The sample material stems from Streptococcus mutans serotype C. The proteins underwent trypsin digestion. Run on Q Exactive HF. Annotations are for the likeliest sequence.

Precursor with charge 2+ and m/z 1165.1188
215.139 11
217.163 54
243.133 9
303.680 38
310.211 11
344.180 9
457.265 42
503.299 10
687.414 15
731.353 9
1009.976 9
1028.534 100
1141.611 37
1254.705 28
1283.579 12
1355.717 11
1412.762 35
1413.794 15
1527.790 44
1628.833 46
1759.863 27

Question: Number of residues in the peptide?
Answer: Residue count: 22.

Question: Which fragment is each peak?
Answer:
503.299 y5
687.414 y7
1028.534 y10
1141.611 y11
1254.705 y12
1412.762 y14
1628.833 y16
1759.863 y17
215.139 b2
457.265 b4
1527.790 b14
310.211 b3-H2O
243.133 int IE
344.180 int TIE

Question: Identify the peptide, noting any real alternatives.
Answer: LTIEIMTN[+0.9840]GTIIPEDALGLSAR
Match confidence: confident